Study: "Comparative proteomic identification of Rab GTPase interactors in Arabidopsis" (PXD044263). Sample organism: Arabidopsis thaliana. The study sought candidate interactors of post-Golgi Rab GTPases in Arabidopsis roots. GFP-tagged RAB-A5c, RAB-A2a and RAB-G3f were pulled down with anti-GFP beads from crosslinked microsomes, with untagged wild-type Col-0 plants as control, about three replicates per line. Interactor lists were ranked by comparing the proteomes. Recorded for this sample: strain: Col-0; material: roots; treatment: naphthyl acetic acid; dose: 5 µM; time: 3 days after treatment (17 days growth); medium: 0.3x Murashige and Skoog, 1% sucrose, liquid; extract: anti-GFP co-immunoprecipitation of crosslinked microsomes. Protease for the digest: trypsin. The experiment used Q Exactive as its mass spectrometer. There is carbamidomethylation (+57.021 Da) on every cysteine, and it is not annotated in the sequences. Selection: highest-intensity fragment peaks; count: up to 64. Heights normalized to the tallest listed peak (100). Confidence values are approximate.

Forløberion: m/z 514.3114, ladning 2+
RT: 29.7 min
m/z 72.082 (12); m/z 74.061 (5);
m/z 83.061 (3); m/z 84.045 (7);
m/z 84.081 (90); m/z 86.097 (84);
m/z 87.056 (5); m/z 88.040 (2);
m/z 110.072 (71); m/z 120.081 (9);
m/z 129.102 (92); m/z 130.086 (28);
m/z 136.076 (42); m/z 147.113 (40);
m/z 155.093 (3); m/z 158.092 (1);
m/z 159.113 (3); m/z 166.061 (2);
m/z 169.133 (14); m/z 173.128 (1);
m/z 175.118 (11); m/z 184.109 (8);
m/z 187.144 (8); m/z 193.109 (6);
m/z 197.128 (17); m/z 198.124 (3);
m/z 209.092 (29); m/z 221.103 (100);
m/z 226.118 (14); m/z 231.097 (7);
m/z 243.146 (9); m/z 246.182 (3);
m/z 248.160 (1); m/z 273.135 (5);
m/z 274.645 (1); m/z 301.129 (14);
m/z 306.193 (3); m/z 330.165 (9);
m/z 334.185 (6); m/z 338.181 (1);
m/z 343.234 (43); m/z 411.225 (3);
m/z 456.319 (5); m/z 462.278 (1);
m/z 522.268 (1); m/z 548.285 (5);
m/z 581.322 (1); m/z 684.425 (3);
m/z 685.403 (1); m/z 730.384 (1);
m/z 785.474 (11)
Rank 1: NKTEVLPVK (0.99)
Mods: none; Elemental formula: C46H82N12O14; Calculated monoisotopic mass: 1026.6073 Da; Matched intensity: 54%; Bond coverage: 6 of 8; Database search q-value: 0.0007; Precursor neutral mass: 1026.608 Da; Stretches of unproven order: N1-K2, E4-V5
Explained peaks: y1-H2O 129.102, K-NH3 immonium 84.081, L/I immonium 86.097, y3 343.234, y1 147.113, y1-NH3 130.086, b2-NH3 226.118, V immonium 72.082, y7 785.474, b2 243.146, int(TEV) 330.165, E-H2O immonium 84.045, a1 87.056, T immonium 74.061, y4 456.319, y2 246.182, y6 684.425